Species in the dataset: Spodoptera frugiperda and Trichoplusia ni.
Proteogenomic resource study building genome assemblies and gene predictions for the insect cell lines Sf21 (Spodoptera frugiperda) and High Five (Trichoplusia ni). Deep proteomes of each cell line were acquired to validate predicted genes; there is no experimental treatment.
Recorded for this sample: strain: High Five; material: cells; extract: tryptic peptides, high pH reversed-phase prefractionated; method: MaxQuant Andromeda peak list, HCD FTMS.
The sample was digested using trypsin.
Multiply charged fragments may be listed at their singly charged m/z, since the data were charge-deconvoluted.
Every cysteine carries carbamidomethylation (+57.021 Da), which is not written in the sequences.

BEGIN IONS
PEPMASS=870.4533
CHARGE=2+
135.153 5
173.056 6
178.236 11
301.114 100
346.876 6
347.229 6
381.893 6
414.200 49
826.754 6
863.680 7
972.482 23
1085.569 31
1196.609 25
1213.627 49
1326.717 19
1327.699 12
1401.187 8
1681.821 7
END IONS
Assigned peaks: 347.23 [y_3], 972.48 [y_8], 1085.57 [y_9], 1213.63 [y_10], 1326.72 [y_11], 173.06 [b_1], 301.11 [b_2], 414.20 [b_3], 1196.61 [y_10-NH3]
Proposed sequence: [Carbamyl]-EQLIQIDELMHSIK (probable, 90%)
Modifications: carbamylation on the N-terminus
Monoisotopic mass: 1738.8924 Da
Precursor error: -0.2 ppm
Intensity explained: 82%
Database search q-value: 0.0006
Precursor neutral mass: 1738.892 Da
Residues whose order the peaks leave open: D7-H11, S12-K14